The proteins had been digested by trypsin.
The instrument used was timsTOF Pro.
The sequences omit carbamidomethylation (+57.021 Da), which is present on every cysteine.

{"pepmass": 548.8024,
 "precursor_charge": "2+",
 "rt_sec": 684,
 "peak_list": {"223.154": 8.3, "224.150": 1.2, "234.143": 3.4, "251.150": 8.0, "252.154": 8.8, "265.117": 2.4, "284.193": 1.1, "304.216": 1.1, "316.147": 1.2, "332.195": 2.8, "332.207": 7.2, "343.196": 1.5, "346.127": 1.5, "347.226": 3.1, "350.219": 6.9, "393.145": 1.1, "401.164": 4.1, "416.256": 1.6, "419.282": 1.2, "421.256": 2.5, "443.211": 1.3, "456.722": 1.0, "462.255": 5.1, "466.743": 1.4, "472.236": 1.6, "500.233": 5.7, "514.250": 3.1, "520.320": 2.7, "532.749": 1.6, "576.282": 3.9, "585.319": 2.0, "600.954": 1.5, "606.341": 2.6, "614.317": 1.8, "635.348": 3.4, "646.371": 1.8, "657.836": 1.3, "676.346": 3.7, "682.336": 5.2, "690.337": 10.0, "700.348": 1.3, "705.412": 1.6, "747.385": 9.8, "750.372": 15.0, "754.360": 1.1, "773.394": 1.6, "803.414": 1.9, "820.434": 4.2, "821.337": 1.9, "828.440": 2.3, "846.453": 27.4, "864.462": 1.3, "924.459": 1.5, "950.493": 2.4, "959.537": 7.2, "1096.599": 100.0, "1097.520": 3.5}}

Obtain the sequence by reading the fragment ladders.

Charge 2+ and m/z 548.8024 put the neutral mass of the precursor at 1095.590 Da.

y series, read from the C-terminus, beginning at water plus a proton (19.018):
y2 234.143: +215.125 = a mass that would fit K + S
y3 347.226: +113.083 = L/I
y4 462.255: +115.029 = D
y6 676.346: +214.091 = a mass that would fit D + V
y7 747.385: +71.039 = A
y8 846.453: +99.068 = V
y9 959.537: +113.084 = L/I
Delta mass, final y ion to intact peptide (MH+): 137.06 = H

b ions in order from the N-terminus, measured from a proton (1.007):
b2 251.150: +250.143 = a mass that would fit H + L/I
b3 350.219: +99.069 = V
b4 421.256: +71.037 = A
b5 520.320: +99.064 = V
b6 635.348: +115.028 = D
b7 750.372: +115.024 = D
b9 950.493: +200.121 = a mass that would fit L/I + S, or T + V
What remains between the final b ion and the whole peptide (MH+, less water)? 128.09 = K

b 950.493 plus y 234.143 differs from the neutral mass plus two protons by 87.03 = S

HIVAVDDISK matches; calculated mass 1095.592 Da. The masses do not tell L from I, so that choice is not read from the ladders.

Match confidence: confident
Peak annotations: 223.154 a2; 234.143 y2; 251.150 b2; 284.193 internal-IVA; 316.147 internal-DIS; 332.207 b3-18; 347.226 y3; 350.219 b3; 401.164 internal-AVDD; 421.256 b4; 443.211 internal-VDDI; 462.255 y4; 466.743 b9-18^2; 520.320 b5; 635.348 b6; 676.346 y6; 747.385 y7; 750.372 b7; 828.440 y8-18; 846.453 y8; 950.493 b9; 959.537 y9; 1096.599 parent